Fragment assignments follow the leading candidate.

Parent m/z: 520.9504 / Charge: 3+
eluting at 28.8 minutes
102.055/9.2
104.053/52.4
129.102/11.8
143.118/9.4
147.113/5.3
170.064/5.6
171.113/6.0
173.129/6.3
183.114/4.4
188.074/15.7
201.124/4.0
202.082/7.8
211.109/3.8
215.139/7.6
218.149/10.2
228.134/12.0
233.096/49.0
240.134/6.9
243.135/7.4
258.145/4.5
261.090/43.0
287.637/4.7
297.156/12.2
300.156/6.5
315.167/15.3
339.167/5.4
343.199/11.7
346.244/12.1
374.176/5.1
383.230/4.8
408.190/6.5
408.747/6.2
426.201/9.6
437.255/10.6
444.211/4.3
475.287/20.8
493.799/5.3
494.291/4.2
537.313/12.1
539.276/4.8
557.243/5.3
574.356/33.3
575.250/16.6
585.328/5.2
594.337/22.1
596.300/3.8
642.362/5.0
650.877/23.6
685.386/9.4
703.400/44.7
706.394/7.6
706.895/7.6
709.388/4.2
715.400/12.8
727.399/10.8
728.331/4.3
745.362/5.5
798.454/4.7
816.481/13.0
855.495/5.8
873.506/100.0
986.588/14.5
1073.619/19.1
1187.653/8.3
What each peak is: 147.113 -> y1 +K, 218.149 -> y2 +A, 346.244 -> y3 +K, 475.287 -> y4 +E, 574.356 -> y5 +V, 703.400 -> y6 +E, 816.481 -> y7 +L, 408.747 -> y7++, 873.506 -> y8 +G, 437.255 -> y8++, 986.588 -> y9 +I, 493.799 -> y9++, 1073.619 -> y10 +S, 537.313 -> y10++, 1187.653 -> y11 +N, 594.337 -> y11++, 650.877 -> y12++ +L, 715.400 -> y13++ +E, 261.090 -> b2 +ME, 374.176 -> b3 +L, 575.250 -> b5 +NS, 745.362 -> b7 +IG, 129.102 -> y1-H2O, 201.124 -> y2-NH3, 685.386 -> y6-H2O, 343.199 -> y6-H2O++, 855.495 -> y8-H2O, 585.328 -> y11-H2O++, 642.362 -> y12-NH3++, 706.394 -> y13-H2O++, 706.895 -> y13-NH3++, 557.243 -> b5-H2O, 728.331 -> b7-NH3, 233.096 -> a2, 143.118 -> int. IG-CO, 171.113 -> int. IG, 202.082 -> int. NS, 215.139 -> int. EL-CO, 228.134 -> int. LN, 240.134 -> int. EK-H2O, 243.135 -> int. EL, 258.145 -> int. EK, 297.156 -> int. LNS-H2O, 300.156 -> int. GLE, 315.167 -> int. LNS, 444.211 -> int. ELNS, 102.055 -> Imm-E, 104.053 -> Imm-M
Sequences that fit:
- MELNSIGLEVEKAK, confident, 99%
Modified residues: none; Precursor error: +4.1 ppm; Intensity explained: 88%; Bonds covered: 13 of 13; Order not shown by the fragments: none

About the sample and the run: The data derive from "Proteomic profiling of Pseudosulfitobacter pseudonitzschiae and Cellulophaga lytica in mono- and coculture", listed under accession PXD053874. Species listed for the study: Cellulophaga lytica and Pseudosulfitobacter pseudonitzschiae. Sample conditions: material: cells from agar colonies; medium: RMAR agar (1.2% agar). Enzyme used for proteolysis: trypsin. MS2 spectra: HCD, acquired on Orbitrap Exploris 480.